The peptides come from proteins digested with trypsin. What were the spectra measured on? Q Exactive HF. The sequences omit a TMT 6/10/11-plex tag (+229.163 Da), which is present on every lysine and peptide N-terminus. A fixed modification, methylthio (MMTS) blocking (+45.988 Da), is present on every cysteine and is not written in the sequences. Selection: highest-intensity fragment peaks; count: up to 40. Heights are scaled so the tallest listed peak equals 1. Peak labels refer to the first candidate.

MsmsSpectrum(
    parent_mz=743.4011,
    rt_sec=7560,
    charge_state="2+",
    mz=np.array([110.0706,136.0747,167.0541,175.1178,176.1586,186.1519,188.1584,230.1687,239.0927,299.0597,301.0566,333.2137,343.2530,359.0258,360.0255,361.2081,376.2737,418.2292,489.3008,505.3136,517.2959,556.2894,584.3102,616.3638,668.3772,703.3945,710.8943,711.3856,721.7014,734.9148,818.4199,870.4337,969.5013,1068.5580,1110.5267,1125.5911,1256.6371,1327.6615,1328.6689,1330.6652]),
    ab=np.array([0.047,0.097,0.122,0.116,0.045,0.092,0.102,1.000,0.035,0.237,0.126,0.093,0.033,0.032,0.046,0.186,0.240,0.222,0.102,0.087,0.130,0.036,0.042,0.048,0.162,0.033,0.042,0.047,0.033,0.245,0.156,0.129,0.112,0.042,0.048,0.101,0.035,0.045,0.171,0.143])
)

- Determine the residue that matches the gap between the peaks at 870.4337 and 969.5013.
  The interval measures 99.0676 and matches valine (V), residue mass 99.0684.

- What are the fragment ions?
  376.27: y1; 505.31: y2; 668.38: y3; 870.43: y5; 969.50: y6; 1125.59: y8; 361.21: b1; 418.23: b2; 517.30: b3; 616.36: b4; 703.39: b5; 818.42: b6; 1110.53: b8; 333.21: a1; 489.30: a3; 136.07: imm(Y); 230.17: whole tag

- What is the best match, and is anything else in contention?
  MGVVSDYEK (99%)

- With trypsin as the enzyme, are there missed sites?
  No missed sites.

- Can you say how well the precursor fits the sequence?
  Calc. m/z 743.4048, error -5.0 ppm.

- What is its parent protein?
  Ubiquitin-like modifier-activating enzyme 5 (Uba5, Q5M7A4, Rattus norvegicus), residues 60 to 68.

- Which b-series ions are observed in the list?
  b1, b2, b3, b4, b5, b6 and b8.